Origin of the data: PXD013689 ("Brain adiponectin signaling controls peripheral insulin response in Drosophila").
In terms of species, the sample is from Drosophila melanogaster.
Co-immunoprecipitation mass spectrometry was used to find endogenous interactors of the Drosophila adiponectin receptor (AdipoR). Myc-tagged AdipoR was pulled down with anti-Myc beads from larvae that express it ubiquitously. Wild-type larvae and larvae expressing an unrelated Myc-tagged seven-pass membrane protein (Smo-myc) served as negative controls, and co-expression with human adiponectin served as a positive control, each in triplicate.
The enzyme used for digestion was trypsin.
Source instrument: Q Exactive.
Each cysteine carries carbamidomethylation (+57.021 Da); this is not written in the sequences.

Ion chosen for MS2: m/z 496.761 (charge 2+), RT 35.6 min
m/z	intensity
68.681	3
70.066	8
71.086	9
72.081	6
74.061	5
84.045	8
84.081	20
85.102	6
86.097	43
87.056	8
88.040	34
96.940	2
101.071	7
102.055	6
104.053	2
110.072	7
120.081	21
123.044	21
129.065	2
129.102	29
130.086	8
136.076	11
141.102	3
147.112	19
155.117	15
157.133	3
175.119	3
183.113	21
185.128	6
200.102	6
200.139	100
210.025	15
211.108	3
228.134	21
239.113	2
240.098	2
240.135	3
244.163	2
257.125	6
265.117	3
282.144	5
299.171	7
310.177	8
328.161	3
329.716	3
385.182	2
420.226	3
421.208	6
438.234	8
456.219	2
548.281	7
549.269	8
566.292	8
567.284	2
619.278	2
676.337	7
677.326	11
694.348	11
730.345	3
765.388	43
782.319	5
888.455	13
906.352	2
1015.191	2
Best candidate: NLAQQQYK
Conf.: confident, 99%
Mods: none
Elemental formula: C43H69N13O14
Monoisotopic mass: 991.5087 Da
Intensity explained: 64%
Bonds covered: 6 of 7
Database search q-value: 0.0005
Protein match: Tiggrin (Tig, Q9VMD9)
Species: Drosophila melanogaster
Residues the ladder does not order: N1-L2
Peak labels: 84.045 [imm. Q-NH3] | 84.081 [imm. K-NH3] | 86.097 [imm. L/I] | 87.056 [a1+] | 101.071 [imm. Q] | 129.102 [y1-H2O+] | 130.086 [y1-NH3+] | 136.076 [imm. Y] | 147.112 [y1+] | 157.133 [LA-CO internal] | 185.128 [LA internal] | 200.102 [AQ internal] | 200.139 [a2+] | 211.108 [b2-NH3+] | 228.134 [b2+] | 257.125 [QQ internal] | 282.144 [b3-NH3+] | 299.171 [b3+] | 310.177 [y2+] | 328.161 [AQQ internal] | 385.182 [QQQ internal] | 420.226 [y3-H2O+] | 421.208 [y3-NH3+] | 438.234 [y3+] | 456.219 [AQQQ internal] | 548.281 [y4-H2O+] | 549.269 [y4-NH3+] | 566.292 [y4+] | 677.326 [y5-NH3+] | 694.348 [y5+] | 765.388 [y6+]